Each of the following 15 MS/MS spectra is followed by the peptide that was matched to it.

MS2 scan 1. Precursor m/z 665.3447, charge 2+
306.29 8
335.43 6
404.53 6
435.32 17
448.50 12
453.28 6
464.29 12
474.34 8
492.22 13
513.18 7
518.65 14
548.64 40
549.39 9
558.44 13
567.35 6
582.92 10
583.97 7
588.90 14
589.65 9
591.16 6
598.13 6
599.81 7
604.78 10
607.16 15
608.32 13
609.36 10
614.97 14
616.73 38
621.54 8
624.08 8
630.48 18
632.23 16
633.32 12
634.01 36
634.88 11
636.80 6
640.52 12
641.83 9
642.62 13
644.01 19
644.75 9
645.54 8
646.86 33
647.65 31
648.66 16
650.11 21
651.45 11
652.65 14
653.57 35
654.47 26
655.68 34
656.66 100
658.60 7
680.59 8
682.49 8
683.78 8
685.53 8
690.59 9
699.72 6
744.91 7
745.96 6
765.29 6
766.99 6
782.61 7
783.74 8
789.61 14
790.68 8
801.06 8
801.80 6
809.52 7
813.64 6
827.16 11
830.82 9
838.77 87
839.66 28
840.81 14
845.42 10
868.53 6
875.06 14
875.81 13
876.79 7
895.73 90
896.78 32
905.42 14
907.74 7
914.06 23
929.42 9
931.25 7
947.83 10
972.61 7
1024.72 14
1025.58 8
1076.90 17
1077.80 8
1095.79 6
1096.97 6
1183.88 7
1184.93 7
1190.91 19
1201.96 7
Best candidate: YAAEGPAPNGALAK
ID confidence: almost certain
Close rivals: none found
Annotated peaks: [(838.77, "y(9)"), (895.73, "y(10)"), (448.50, "y(10)++"), (1024.72, "y(11)"), (548.64, "y(12)++"), (306.29, "b(3)"), (435.32, "b(4)"), (492.22, "b(5)"), (1183.88, "b(13)"), (474.34, "b(5)-H2O"), (464.29, "a(5)"), (656.66, "precursor-H2O++"), (839.66, "y(9) isotope"), (896.78, "y(10) isotope"), (1025.58, "y(11) isotope")]

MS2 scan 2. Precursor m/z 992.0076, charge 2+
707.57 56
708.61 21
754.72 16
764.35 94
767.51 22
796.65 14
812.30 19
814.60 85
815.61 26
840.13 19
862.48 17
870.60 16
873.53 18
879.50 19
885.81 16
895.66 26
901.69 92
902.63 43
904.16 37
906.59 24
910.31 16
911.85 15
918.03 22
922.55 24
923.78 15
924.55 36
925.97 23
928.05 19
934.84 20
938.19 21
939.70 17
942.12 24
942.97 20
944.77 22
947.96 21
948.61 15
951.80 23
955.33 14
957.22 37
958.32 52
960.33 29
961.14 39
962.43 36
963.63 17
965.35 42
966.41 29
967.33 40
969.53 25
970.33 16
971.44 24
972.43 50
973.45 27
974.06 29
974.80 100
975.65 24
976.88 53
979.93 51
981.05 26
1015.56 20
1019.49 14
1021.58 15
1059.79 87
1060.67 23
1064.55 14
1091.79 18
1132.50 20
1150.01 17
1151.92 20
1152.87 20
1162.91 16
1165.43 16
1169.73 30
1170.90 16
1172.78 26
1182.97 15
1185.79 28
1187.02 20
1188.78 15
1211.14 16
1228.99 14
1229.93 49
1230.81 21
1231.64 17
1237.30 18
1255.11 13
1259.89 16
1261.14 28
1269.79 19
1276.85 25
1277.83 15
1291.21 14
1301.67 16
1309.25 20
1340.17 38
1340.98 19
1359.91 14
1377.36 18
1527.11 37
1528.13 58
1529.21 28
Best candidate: LLTEPAEGISASPAEDNLR
ID confidence: highly likely
Close rivals: none found
Annotated peaks: [(814.60, "y(7)"), (901.69, "y(8)"), (972.43, "y(9)"), (1059.79, "y(10)"), (1172.78, "y(11)"), (1229.93, "y(12)"), (1527.11, "y(15)"), (764.35, "y(15)++"), (754.72, "b(7)"), (924.55, "b(9)"), (1169.73, "b(12)"), (815.61, "y(7) isotope"), (902.63, "y(8) isotope"), (973.45, "y(9) isotope"), (1060.67, "y(10) isotope"), (1170.90, "b(12) isotope"), (1230.81, "y(12) isotope")]

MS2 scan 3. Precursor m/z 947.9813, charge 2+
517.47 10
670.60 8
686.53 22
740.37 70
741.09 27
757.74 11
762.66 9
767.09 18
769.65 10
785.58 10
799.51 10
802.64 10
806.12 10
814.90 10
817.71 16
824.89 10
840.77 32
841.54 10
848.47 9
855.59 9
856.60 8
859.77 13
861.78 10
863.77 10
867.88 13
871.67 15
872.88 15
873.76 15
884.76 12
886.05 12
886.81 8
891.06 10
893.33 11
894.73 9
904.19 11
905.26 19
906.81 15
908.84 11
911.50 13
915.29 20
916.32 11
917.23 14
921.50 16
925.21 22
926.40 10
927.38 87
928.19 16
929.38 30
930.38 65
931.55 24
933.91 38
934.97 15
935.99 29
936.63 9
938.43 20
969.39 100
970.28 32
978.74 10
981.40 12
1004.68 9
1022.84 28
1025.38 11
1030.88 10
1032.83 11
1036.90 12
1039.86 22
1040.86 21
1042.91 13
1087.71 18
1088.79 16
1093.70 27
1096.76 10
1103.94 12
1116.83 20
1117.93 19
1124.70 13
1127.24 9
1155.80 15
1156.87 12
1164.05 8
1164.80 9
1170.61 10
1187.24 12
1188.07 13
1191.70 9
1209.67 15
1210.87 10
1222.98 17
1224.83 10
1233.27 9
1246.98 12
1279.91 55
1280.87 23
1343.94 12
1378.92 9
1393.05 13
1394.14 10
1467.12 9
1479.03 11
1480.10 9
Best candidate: NFQLLGEAYQTLSDPAK
ID confidence: highly likely
Close rivals: none found
Annotated peaks: [(517.47, "y(5)"), (859.77, "y(8)"), (1022.84, "y(9)"), (1093.70, "y(10)"), (1222.98, "y(11)"), (1279.91, "y(12)"), (1393.05, "y(13)"), (802.64, "b(7)"), (1164.80, "b(10)"), (1378.92, "b(12)"), (785.58, "b(7)-NH3"), (855.59, "b(8)-H2O"), (1280.87, "y(12) isotope"), (1394.14, "y(13) isotope")]

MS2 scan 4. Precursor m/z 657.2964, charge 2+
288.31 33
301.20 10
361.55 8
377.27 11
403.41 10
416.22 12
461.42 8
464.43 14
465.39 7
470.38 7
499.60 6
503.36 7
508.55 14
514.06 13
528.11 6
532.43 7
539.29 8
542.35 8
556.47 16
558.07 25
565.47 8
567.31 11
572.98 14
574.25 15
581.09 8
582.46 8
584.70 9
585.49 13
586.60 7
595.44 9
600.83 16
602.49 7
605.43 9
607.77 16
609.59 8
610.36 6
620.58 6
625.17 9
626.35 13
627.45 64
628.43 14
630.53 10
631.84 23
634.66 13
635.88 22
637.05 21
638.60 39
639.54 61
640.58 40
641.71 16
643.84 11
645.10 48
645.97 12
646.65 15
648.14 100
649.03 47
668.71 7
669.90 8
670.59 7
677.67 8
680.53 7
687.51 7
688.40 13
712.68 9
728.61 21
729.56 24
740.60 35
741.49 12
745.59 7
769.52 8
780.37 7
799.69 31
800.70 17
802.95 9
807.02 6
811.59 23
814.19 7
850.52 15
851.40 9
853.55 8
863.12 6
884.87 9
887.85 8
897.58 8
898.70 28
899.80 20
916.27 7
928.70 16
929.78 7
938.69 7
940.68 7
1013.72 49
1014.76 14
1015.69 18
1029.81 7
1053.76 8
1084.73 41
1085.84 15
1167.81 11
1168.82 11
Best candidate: NDADSAIYSTEK
ID confidence: almost certain
Close rivals: none found
Annotated peaks: [(377.27, "y(3)"), (464.43, "y(4)"), (627.45, "y(5)"), (740.60, "y(6)"), (811.59, "y(7)"), (898.70, "y(8)"), (1013.72, "y(9)"), (1084.73, "y(10)"), (301.20, "b(3)"), (416.22, "b(4)"), (503.36, "b(5)"), (687.51, "b(7)"), (850.52, "b(8)"), (1167.81, "b(11)"), (556.47, "b(6)-H2O"), (670.59, "b(7)-NH3"), (648.14, "precursor-H2O++"), (628.43, "y(5) isotope"), (741.49, "y(6) isotope"), (851.40, "b(8) isotope"), (899.80, "y(8) isotope"), (1014.76, "y(9) isotope"), (1085.84, "y(10) isotope")]

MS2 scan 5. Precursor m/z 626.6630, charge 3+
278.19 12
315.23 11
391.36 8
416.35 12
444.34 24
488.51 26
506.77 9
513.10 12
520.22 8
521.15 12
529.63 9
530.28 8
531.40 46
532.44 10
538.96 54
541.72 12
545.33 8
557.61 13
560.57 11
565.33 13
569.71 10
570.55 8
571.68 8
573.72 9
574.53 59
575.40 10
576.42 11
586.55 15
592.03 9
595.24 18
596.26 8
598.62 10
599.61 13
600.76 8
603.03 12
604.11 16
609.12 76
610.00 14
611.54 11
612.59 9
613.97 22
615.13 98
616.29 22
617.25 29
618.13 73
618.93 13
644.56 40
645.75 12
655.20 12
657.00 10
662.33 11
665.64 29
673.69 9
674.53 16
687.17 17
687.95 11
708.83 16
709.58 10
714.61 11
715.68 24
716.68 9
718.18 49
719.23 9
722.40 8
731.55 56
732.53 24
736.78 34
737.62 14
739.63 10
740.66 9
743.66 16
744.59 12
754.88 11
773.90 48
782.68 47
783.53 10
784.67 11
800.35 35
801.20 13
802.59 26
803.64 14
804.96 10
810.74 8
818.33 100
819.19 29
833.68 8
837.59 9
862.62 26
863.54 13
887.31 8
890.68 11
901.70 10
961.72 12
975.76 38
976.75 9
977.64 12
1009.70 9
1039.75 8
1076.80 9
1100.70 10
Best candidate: WQPHISVEVASISEPAK
ID confidence: almost certain
Close rivals: none found
Annotated peaks: [(444.34, "y(4)"), (531.40, "y(5)"), (644.56, "y(6)"), (731.55, "y(7)"), (802.59, "y(8)"), (901.70, "y(9)"), (609.12, "y(12)++"), (315.23, "b(2)"), (977.64, "b(8)"), (538.96, "b(9)++"), (574.53, "b(10)++"), (618.13, "b(11)++"), (674.53, "b(12)++"), (718.18, "b(13)++"), (665.64, "y(13)++ or b(12)-H2O++"), (782.68, "y(15)++ or b(14)++"), (532.44, "y(5) isotope"), (645.75, "y(6) isotope"), (803.64, "y(8) isotope")]

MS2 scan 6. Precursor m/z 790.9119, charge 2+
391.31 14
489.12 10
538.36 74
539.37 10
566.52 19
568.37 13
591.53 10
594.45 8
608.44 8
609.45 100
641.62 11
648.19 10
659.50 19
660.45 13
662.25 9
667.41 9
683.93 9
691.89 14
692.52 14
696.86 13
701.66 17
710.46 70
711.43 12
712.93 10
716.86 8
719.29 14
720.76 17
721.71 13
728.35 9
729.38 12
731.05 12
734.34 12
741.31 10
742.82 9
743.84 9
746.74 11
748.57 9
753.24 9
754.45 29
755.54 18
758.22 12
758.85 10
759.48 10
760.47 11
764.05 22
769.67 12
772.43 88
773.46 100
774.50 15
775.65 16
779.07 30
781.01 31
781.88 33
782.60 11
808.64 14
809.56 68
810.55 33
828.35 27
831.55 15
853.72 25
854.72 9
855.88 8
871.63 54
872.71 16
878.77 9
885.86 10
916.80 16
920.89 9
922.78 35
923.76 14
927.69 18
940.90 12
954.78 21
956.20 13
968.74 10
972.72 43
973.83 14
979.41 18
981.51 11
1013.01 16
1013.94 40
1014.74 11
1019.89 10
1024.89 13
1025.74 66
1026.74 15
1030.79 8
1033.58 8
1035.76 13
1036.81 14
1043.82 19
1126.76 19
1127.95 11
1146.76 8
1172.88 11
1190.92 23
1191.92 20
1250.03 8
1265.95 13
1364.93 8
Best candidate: DTVTELLVTAFDTR
ID confidence: almost certain
Close rivals: none found
Annotated peaks: [(391.31, "y(3)"), (538.36, "y(4)"), (609.45, "y(5)"), (710.46, "y(6)"), (809.56, "y(7)"), (922.78, "y(8)"), (1035.76, "y(9)"), (1265.95, "y(11)"), (1364.93, "y(12)"), (659.50, "b(6)"), (772.43, "b(7)"), (871.63, "b(8)"), (972.72, "b(9)"), (692.52, "y(6)-H2O"), (1146.76, "y(10)-H2O"), (1025.74, "b(10)-H2O"), (781.88, "precursor-H2O++"), (539.37, "y(4) isotope"), (711.43, "y(6) isotope"), (810.55, "y(7) isotope"), (872.71, "b(8) isotope"), (923.76, "y(8) isotope"), (973.83, "b(9) isotope"), (1026.74, "b(10)-H2O isotope")]

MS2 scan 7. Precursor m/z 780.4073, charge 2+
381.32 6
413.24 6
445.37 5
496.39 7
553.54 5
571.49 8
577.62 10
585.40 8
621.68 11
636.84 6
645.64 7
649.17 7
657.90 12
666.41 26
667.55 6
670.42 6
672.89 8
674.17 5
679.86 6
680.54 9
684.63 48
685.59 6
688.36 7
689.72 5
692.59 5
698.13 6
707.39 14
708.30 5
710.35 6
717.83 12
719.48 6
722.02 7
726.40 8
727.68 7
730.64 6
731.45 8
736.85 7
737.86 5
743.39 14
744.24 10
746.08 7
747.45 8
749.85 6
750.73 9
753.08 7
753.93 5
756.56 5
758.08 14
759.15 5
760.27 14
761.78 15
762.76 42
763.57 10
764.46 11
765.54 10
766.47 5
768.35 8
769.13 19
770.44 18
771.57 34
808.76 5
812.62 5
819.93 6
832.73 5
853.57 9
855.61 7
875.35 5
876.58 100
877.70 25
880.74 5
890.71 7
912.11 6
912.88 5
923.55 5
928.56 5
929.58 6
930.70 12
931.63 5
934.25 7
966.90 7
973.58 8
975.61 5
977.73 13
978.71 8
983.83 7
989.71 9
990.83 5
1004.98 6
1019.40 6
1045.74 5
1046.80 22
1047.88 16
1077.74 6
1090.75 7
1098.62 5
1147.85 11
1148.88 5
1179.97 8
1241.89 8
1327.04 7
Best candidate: VAELTGLPVTEAM(ox)GR
ID confidence: highly likely
Close rivals: none found
Annotated peaks: [(680.54, "y(6)"), (876.58, "y(8)"), (989.71, "y(9)"), (1046.80, "y(10)"), (1147.85, "y(11)"), (571.49, "b(6)"), (684.63, "b(7)"), (880.74, "b(9)"), (496.39, "b(5)-H2O"), (553.54, "b(6)-H2O"), (771.57, "precursor-H2O++"), (685.59, "b(7) isotope"), (877.70, "y(8) isotope"), (990.83, "y(9) isotope"), (1047.88, "y(10) isotope"), (1148.88, "y(11) isotope")]

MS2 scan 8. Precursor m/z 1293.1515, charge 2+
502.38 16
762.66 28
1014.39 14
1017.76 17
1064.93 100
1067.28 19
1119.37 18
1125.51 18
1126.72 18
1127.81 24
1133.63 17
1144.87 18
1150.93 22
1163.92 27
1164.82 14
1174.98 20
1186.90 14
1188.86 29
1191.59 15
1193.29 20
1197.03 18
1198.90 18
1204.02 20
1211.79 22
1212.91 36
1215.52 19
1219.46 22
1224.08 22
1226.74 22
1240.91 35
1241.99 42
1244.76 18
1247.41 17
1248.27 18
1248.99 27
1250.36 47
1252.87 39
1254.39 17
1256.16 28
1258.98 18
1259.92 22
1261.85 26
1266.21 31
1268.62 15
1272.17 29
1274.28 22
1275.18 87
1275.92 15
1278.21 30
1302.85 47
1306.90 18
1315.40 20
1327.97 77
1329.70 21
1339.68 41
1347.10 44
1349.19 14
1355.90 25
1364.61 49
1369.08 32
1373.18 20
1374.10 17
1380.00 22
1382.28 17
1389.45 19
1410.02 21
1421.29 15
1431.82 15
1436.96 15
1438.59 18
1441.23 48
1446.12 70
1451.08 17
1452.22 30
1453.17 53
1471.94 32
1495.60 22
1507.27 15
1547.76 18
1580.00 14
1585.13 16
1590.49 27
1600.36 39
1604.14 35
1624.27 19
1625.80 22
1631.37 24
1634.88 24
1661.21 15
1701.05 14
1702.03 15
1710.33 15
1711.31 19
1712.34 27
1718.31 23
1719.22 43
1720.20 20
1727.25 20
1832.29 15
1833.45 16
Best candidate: GDLTAPQALDYISNSNYFLIDVR
ID confidence: almost certain
Close rivals: none found
Annotated peaks: [(502.38, "y(4)"), (762.66, "y(6)"), (1240.91, "y(10)"), (1327.97, "y(11)"), (1441.23, "y(12)"), (1604.14, "y(13)"), (1719.22, "y(14)"), (1832.29, "y(15)"), (1064.93, "y(18)++"), (1150.93, "y(20)++"), (1258.98, "b(12)"), (1661.21, "b(16)"), (1701.05, "y(14)-H2O"), (1127.81, "b(11)-H2O"), (1702.03, "y(14)-H2O isotope"), (1720.20, "y(14) isotope"), (1833.45, "y(15) isotope")]

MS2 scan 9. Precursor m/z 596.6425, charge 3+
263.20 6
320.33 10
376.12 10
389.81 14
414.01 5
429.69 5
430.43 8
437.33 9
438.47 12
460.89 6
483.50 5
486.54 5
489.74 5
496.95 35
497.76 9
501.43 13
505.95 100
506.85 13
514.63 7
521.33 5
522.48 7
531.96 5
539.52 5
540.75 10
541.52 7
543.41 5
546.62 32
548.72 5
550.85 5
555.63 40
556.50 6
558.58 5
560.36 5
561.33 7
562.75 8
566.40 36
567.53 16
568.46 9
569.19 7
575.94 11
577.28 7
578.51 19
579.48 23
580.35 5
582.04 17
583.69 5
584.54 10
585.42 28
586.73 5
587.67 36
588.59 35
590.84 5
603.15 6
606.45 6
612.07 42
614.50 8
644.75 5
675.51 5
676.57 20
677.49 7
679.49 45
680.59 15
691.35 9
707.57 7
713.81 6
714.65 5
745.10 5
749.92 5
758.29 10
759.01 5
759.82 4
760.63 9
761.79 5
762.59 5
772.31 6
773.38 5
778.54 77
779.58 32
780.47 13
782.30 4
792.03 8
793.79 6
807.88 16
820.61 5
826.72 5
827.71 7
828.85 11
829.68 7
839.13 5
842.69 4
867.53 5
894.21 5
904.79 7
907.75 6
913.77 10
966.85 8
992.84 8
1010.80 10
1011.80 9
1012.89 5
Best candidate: FRYPDVPSFLEYVR
ID confidence: almost certain
Close rivals: none found
Annotated peaks: [(437.33, "y(3)"), (566.40, "y(4)"), (679.49, "y(5)"), (913.77, "y(7)"), (1010.80, "y(8)"), (505.95, "y(8)++"), (778.54, "b(6)"), (389.81, "b(6)++"), (438.47, "b(7)++"), (612.07, "b(10)++"), (676.57, "b(11)++"), (758.29, "b(12)++"), (807.88, "b(13)++"), (555.63, "y(9)++ or b(9)++"), (567.53, "y(4) isotope"), (680.59, "y(5) isotope"), (779.58, "b(6) isotope")]

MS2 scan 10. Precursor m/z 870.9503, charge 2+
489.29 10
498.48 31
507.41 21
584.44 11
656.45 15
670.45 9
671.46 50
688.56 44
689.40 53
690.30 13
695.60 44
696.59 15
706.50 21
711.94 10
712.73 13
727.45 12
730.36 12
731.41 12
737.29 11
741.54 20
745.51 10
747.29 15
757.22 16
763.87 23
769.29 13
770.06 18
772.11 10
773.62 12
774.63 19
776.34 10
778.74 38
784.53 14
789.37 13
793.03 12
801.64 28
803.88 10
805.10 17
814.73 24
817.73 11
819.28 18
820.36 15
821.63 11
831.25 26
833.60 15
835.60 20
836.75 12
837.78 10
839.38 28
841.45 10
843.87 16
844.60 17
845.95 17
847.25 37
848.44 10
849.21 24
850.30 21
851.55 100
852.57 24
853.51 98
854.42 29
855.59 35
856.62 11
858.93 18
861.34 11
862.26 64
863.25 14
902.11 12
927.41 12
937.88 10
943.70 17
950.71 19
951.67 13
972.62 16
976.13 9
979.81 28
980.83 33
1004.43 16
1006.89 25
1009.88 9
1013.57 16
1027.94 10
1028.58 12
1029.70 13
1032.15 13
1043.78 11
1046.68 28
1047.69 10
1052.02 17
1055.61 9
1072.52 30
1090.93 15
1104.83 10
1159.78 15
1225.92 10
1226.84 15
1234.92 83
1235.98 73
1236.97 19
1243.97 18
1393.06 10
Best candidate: NAYGTPSAPILSAPPER
ID confidence: highly likely
Close rivals: none found
Annotated peaks: [(498.48, "y(4)"), (656.45, "y(6)"), (979.81, "y(9)"), (1234.92, "y(12)"), (1393.06, "y(14)"), (778.74, "y(15)++"), (507.41, "b(5)"), (972.62, "b(10)"), (489.29, "b(5)-H2O"), (745.51, "b(8)-NH3"), (862.26, "precursor-H2O++"), (1235.98, "y(12) isotope")]

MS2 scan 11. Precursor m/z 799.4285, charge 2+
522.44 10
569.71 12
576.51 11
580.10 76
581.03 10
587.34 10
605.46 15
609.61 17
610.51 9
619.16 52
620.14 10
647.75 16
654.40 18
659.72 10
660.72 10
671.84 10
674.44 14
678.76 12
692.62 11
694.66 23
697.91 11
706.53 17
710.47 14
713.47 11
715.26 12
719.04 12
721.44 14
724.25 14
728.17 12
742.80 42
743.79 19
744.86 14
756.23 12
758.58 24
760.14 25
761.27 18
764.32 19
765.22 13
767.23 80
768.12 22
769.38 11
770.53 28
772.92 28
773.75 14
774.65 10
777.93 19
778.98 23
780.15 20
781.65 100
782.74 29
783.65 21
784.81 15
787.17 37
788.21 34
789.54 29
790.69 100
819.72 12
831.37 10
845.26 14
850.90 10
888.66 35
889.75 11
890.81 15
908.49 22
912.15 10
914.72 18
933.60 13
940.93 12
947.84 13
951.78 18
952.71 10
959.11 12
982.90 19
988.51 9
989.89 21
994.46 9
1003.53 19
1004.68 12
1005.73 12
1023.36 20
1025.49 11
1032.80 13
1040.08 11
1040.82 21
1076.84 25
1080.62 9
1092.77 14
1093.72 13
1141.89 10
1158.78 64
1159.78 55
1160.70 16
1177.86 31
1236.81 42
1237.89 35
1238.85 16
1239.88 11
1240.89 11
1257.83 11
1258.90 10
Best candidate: GSYITSTGALATLSGAK
ID confidence: almost certain
Close rivals: none found
Annotated peaks: [(576.51, "y(6)"), (888.66, "y(10)"), (989.89, "y(11)"), (1076.84, "y(12)"), (1177.86, "y(13)"), (522.44, "b(5)"), (609.61, "b(6)"), (710.47, "b(7)"), (1236.81, "b(13)"), (933.60, "b(10)-H2O"), (790.69, "precursor-H2O++"), (889.75, "y(10) isotope"), (1237.89, "b(13) isotope")]

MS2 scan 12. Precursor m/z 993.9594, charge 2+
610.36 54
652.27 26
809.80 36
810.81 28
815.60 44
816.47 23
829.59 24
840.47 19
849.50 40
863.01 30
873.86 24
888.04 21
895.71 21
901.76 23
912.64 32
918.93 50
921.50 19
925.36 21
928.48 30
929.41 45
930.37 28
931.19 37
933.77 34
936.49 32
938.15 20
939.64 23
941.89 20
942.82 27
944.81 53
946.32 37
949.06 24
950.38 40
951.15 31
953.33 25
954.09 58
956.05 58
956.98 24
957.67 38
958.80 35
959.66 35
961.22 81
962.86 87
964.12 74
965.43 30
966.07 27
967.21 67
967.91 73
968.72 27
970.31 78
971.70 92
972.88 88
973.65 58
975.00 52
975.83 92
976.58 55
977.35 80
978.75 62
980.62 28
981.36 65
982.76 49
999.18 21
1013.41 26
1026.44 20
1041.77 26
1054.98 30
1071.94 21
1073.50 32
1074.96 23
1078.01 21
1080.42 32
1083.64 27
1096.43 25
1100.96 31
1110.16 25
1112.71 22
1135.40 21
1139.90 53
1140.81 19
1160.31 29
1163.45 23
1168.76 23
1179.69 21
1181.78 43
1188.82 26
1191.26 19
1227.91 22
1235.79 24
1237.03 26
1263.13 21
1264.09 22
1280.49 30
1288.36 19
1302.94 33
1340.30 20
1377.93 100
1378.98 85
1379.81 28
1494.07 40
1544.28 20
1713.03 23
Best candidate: IEDHDPAAAATAASFEDQK
ID confidence: highly likely
Close rivals: none found
Annotated peaks: [(1280.49, "y(13)"), (1377.93, "y(14)"), (815.60, "y(16)++"), (610.36, "b(5)"), (849.50, "b(8)"), (1163.45, "b(12)"), (1378.98, "y(14) isotope")]

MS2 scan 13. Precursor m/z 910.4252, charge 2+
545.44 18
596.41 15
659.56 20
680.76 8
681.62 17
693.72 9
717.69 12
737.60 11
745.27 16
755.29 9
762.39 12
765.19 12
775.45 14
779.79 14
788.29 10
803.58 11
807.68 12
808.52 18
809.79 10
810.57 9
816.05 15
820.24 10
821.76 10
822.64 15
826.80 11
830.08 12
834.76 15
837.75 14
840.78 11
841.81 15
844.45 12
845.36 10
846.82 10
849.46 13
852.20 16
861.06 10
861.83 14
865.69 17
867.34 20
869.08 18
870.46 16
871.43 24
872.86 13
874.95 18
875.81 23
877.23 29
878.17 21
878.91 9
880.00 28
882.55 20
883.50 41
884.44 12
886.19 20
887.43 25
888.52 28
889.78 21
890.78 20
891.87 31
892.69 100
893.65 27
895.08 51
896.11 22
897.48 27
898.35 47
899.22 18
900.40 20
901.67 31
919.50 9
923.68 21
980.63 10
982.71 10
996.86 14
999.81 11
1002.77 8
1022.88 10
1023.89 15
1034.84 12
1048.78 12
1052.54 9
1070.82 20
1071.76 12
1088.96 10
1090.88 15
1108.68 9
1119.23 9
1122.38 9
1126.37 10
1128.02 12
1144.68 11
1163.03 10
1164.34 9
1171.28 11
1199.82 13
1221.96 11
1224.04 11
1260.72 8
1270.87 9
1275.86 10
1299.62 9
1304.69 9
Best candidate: YGLDTAEFTYNPVDSK
ID confidence: highly likely
Close rivals: none found
Annotated peaks: [(545.44, "y(5)"), (659.56, "y(6)"), (822.64, "y(7)"), (923.68, "y(8)"), (1070.82, "y(9)"), (1199.82, "y(10)"), (1270.87, "y(11)"), (897.48, "b(8)"), (1275.86, "b(11)"), (980.63, "b(9)-H2O"), (901.67, "precursor-H2O++"), (1071.76, "y(9) isotope")]

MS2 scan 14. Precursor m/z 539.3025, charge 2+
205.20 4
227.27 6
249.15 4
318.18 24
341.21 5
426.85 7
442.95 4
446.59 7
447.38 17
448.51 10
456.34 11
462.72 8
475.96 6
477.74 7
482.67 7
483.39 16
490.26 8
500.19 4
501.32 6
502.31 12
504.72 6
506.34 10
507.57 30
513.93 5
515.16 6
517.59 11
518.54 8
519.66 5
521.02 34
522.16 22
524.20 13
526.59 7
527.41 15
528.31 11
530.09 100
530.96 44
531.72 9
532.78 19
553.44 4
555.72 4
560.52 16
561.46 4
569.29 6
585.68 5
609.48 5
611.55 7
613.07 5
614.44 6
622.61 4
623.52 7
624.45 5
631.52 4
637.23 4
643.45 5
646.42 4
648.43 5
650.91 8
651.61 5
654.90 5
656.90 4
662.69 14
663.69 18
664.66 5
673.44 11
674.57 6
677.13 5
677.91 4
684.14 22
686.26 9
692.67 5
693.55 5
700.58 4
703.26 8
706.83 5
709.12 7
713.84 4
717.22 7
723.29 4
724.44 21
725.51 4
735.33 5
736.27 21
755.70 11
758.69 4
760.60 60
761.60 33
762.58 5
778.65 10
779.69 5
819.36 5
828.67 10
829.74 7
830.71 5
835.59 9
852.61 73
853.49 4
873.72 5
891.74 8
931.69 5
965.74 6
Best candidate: M(ox)GISLLSNVK
ID confidence: almost certain
Close rivals: none found
Annotated peaks: [(447.38, "y(4)"), (560.52, "y(5)"), (673.44, "y(6)"), (760.60, "y(7)"), (873.72, "y(8)"), (205.20, "b(2)"), (318.18, "b(3)"), (631.52, "b(6)"), (931.69, "b(9)"), (530.09, "precursor-H2O++"), (561.46, "y(5) isotope"), (674.57, "y(6) isotope"), (761.60, "y(7) isotope")]

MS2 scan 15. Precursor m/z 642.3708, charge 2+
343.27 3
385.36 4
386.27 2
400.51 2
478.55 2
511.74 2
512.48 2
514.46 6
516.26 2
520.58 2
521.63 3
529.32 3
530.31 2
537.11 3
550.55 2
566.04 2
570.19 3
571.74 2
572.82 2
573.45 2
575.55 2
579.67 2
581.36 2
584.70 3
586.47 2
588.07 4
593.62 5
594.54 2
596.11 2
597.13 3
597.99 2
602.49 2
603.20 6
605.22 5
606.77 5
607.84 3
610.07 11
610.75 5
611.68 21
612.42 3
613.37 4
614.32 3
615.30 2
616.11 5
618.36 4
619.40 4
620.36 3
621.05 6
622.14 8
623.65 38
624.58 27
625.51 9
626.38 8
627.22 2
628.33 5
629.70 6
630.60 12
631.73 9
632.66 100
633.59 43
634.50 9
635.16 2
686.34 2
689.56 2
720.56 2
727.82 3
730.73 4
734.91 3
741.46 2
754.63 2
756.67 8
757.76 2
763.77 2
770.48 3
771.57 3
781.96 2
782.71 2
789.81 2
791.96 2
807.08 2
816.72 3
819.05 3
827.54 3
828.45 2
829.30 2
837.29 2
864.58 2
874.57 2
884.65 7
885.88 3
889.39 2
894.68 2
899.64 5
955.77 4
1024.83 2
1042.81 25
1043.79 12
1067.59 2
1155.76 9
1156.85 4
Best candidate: KISAQLEEPIR
ID confidence: almost certain
Close rivals: none found
Annotated peaks: [(385.36, "y(3)"), (514.46, "y(4)"), (884.65, "y(7)"), (1042.81, "y(9)"), (1155.76, "y(10)"), (899.64, "b(8)"), (623.65, "b(6)-H2O"), (1043.79, "y(9) isotope"), (1156.85, "y(10) isotope")]

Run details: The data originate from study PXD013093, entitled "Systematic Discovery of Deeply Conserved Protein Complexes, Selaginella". The material is from Selaginella moellendorffii. Proteolytic enzyme: trypsin. Spectrometer: Orbitrap Fusion Lumos. Fragments were measured at unit resolution, so match them within 0.5 m/z.